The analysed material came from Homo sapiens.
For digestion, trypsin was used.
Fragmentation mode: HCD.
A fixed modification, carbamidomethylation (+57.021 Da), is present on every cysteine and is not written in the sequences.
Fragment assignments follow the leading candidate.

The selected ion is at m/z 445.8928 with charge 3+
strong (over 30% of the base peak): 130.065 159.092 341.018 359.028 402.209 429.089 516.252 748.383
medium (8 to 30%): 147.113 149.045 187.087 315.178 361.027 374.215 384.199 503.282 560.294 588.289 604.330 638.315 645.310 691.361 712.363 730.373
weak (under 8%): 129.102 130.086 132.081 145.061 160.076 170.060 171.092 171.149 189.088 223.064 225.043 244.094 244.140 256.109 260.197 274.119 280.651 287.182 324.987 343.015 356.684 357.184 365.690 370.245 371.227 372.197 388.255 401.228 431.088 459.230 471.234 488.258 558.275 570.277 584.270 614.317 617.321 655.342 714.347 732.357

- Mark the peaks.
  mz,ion
129.102,y1-H2O
130.086,y1-NH3
145.061,internal-GS
147.113,y1
159.092,immonium W
189.088,internal-ST
244.094,internal-DQ
244.140,b2
256.109,internal-SW-H2O
260.197,y2
274.119,internal-SW
287.182,a3
315.178,b3
365.690,y7-H2O++
370.245,y3-H2O
371.227,y3-NH3
374.215,a4
384.199,b4-H2O
388.255,y3
402.209,b4
503.282,y4
560.294,a5
570.277,b5-H2O
588.289,b5
604.330,y5
645.310,b6
691.361,y6
730.373,y7-H2O
748.383,y7

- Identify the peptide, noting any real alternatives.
  - RSASWGSTDQLK 99%

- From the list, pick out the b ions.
  b2, b3, b4, b5 and b6.

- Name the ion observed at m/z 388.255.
  Peak at m/z 388.255, assigned y3: the last 3 residues (QLK), charge 1+.

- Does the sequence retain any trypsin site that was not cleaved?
  1 altogether: after R1.